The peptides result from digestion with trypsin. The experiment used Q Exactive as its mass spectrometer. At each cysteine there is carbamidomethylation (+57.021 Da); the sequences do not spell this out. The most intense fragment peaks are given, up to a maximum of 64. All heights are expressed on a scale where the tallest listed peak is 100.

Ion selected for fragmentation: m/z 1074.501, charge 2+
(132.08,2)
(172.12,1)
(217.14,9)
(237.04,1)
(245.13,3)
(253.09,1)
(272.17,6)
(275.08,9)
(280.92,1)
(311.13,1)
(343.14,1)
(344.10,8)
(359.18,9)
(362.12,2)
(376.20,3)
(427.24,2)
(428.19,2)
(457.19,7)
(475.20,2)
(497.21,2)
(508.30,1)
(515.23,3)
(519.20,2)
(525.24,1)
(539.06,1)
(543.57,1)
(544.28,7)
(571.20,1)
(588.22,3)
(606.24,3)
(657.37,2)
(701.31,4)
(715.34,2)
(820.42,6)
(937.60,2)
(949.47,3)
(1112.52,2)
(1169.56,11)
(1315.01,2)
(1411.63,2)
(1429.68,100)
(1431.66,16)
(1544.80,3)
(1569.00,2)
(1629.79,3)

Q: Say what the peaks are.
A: 272.17 (y2); 544.28 (y5); 657.37 (y6); 820.42 (y7); 949.47 (y8); 1112.52 (y9); 1169.56 (y10); 1429.68 (y12); 715.34 (y12^2+); 1629.79 (y14); 245.13 (b2); 359.18 (b3); 519.20 (b4); 606.24 (b5); 588.22 (b5-18); 701.31 (b6-18); 217.14 (a2); 275.08 (internal NC); 344.10 (internal NCS-18); 362.12 (internal NCS); 475.20 (internal INCS)

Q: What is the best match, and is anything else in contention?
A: MINCSLPYGYEYLGNTPR
Reliability: very high

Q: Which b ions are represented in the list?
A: b2, b3, b4 and b5.

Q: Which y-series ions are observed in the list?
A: y2, y5, y6, y7, y8, y9, y10, y12 and y14.

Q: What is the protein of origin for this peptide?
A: Dynein axonemal heavy chain 7 (Dhc36C, A0A6H2EJG3), residues 1274 to 1291.

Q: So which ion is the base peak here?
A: The ion y12 accounts for m/z 1429.68: the last 12 residues (PYGYEYLGNTPR), charge 1+.